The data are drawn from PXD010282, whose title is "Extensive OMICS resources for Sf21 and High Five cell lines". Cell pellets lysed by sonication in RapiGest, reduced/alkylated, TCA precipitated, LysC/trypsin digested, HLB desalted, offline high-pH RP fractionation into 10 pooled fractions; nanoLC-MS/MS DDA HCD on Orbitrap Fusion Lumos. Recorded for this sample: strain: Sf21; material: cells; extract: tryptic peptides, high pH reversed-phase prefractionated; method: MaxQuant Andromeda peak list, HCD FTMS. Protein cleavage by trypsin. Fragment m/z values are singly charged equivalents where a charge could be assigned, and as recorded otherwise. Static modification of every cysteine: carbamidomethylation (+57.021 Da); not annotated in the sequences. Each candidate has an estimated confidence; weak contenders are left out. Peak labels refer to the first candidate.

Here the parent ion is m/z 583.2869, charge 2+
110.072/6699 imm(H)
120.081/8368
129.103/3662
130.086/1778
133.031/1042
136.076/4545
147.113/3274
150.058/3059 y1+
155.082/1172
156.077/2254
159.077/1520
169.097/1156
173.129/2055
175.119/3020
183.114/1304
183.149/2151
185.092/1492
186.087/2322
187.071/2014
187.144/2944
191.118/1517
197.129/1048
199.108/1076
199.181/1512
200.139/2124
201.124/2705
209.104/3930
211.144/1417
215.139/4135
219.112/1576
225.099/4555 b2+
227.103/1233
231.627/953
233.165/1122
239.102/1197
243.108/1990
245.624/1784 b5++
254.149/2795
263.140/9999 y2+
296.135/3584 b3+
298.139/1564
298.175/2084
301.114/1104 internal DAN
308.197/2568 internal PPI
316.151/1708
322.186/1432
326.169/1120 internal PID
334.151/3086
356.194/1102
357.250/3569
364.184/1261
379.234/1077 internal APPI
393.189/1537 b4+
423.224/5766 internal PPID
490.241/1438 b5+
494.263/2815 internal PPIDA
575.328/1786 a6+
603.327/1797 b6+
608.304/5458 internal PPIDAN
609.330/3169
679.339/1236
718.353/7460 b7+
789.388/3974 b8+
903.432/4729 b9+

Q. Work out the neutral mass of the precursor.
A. Subtract 1.00728 from the m/z and multiply the result by 2: 1164.559 Da.

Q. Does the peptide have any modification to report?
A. None to report.

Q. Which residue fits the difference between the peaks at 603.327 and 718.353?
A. With a residue mass of 115.027, aspartate (D) matches the gap of 115.026.

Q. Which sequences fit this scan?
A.
  SHAPPIDANLM: firm, 99%